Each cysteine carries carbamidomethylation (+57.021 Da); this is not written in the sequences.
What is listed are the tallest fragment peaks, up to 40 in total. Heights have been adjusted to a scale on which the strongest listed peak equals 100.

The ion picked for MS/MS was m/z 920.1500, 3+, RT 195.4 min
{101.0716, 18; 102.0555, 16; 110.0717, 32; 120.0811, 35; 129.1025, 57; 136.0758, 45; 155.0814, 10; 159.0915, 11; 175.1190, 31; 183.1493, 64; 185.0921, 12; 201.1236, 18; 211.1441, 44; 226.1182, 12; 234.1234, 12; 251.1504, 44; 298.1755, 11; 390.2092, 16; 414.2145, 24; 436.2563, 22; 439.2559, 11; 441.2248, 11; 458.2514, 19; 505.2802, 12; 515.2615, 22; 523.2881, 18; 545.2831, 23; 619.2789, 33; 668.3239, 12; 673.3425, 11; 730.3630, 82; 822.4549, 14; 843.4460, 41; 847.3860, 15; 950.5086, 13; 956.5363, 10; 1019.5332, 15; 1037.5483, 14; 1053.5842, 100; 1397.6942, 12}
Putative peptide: LHYTPPLQSPIIDNDPLLGQSPWR with an M+1 precursor (confidence 90%)
Formula: C127H193N33O36
Theoretical neutral mass: 2756.4286 Da
Bond coverage: 15 of 23
Protein's organism: Homo sapiens
Neutral mass: 2757.428 Da (M+1 peak)
Order taken from the database: L1-H2, P5-L7, P10-I12, D13-D15, P22-W23
Fragment annotation: y9 1053.5842 | y6 730.3630 | int PL-CO 183.1493 | Y immonium 136.0758 | b2 251.1504 | int PL 211.1441 | y7 843.4460 | H immonium 110.0717 | y1 175.1190 | b3 414.2145 | y4 545.2831 | int PPLQ 436.2563 | b4 515.2615 | y3 458.2514 | int PPLQS 523.2881 | Q immonium 101.0716 | b9-H2O 1019.5332 | b7 822.4549 | b9 1037.5483 | b8 950.5086 | y12 1397.6942 | int PIIDND 668.3239 | int SP 185.0921 | y5 673.3425 | int SPI 298.1755 | y3-NH3 441.2248 | W immonium 159.0915 | int PIID 439.2559 | y8 956.5363

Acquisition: The analysed material came from Homo sapiens. Conditions of this sample: material: peripheral blood mononuclear cells; treatment: inflammatory stimulation; extract: nuclear proteins; method: Q Exactive LC-MS/MS. The sample was digested using trypsin. Fragmentation type: HCD.